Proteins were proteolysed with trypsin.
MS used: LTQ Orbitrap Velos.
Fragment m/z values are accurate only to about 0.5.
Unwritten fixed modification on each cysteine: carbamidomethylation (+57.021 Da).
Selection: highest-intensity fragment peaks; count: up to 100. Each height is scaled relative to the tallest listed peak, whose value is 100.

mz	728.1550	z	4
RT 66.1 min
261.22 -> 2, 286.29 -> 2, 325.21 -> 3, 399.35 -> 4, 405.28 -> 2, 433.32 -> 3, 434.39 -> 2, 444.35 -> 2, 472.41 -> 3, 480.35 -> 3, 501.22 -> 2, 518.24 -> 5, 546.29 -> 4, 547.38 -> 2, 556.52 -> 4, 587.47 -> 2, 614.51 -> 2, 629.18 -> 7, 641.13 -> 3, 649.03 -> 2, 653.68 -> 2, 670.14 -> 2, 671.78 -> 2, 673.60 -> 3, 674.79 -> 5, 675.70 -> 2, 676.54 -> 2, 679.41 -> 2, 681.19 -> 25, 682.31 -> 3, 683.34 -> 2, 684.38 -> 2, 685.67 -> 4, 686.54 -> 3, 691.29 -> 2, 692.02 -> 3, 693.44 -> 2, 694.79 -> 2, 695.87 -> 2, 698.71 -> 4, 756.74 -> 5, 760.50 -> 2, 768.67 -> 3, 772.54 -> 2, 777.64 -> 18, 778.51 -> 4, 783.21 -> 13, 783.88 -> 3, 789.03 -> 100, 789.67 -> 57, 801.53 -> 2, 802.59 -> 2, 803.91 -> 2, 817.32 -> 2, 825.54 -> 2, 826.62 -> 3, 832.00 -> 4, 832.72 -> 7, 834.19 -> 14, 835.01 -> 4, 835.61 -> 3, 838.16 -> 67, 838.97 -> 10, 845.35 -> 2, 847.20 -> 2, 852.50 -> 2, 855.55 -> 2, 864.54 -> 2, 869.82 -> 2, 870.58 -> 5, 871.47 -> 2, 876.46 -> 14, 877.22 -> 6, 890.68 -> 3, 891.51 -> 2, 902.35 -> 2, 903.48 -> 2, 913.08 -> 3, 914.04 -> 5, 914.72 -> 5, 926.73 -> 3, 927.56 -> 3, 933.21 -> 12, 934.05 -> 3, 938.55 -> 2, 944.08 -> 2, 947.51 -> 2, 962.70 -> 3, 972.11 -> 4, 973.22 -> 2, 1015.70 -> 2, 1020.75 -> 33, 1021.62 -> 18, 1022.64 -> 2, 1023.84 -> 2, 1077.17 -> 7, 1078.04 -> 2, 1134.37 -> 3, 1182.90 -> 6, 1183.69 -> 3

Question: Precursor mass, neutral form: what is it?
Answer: Result 2908.591 Da; calc: (m/z − 1.00728) × 4.

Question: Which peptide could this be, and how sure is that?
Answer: LGLDFPNLPYLIDGTHKLTQSNAILR
Estimated confidence: 99%
Alternatives: -

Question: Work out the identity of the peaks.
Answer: 399.35: b(4) | 472.41: y(4) | 546.29: b(5) | 681.19: y(18)^3+ | 777.64: y(14)^2+ | 789.03: y(21)^3+ | 801.53: y(7) | 834.19: y(15)^2+ | 838.16: y(22)^3+ | 852.50: b(8)-H2O | 876.46: y(23)^3+ | 890.68: y(16)^2+ | 933.21: y(25)^3+ | 972.11: y(17)^2+ | 1015.70: y(9) | 1020.75: y(18)^2+ | 1077.17: y(19)^2+